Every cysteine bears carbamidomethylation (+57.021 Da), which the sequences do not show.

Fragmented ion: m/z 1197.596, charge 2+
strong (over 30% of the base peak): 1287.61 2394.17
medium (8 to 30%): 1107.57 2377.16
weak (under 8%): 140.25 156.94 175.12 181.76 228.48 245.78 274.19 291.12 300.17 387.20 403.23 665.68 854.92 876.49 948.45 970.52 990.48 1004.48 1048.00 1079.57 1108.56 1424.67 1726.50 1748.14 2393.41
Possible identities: {"LWSLWGNLHPEAPVFEDEVR": "90%"}
Calculated monoisotopic mass: 2393.1804 Da | Share of listed intensity explained: 84% | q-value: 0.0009 | Protein match: MIP05510p (CG12973, Q9VP43) | Position in protein: 1516-1535 | Observed mass: 2393.177 Da | Order not shown by the fragments: L1-W2, L4-W5, G6-L8, P10-A12, P13-D17
Assignments: 175.12 is y1, 274.19 is y2, 403.23 is y3, 990.48 is y8, 1287.61 is y11, 1424.67 is y12, 854.92 is y15++, 1004.48 is y17++, 1048.00 is y18++, 300.17 is b2, 387.20 is b3, 970.52 is b8, 1107.57 is b9, 1079.57 is a9, 2394.17 is p

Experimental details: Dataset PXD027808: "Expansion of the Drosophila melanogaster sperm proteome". This one is from Drosophila melanogaster. Experimental condition: strain: w1118; material: sperm from seminal vesicles; time: 7 days old; medium: cornmeal medium. Proteins were proteolysed with trypsin. Note that the instrument was Q Exactive.